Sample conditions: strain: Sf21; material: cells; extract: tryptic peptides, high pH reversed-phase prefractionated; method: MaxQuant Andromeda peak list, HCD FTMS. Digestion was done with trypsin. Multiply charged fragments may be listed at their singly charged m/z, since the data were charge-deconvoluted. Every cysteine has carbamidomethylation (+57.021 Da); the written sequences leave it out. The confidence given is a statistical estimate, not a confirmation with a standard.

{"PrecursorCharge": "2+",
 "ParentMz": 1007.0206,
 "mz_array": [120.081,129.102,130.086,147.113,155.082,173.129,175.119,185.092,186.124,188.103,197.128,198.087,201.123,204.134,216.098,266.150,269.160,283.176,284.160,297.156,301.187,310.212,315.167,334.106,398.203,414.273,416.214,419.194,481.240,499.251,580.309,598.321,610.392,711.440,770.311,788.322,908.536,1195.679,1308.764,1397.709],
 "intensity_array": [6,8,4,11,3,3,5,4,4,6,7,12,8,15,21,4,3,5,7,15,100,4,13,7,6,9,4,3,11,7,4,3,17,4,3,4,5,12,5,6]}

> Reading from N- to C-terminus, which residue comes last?
Lysine, K.

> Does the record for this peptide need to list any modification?
Nope.

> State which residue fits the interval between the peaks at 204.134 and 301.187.
The residue mass of proline (P) is 97.053, which matches the gap of 97.053.

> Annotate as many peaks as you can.
147.113 [y1]; 204.134 [y2]; 301.187 [y3]; 414.273 [y4]; 610.392 [y6]; 711.440 [y7]; 1397.709 [y13]; 216.098 [b2]; 315.167 [b3]; 416.214 [b4]; 129.102 [y1-H2O]; 130.086 [y1-NH3]; 186.124 [y2-H2O]; 283.176 [y3-H2O]; 284.160 [y3-NH3]; 198.087 [b2-H2O]; 297.156 [b3-H2O]; 398.203 [b4-H2O]; 499.251 [b5-H2O]; 598.321 [b6-H2O]; 188.103 [a2]; 155.082 [int(PG)]; 173.129 [int(TV-CO)]; 197.128 [int(PV)]; 201.123 [int(TV)]; 310.212 [int(PVI)]; 120.081 [imm F]

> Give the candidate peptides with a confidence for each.
1. NTVTTVGGDFYFTPVIPGK (0.99)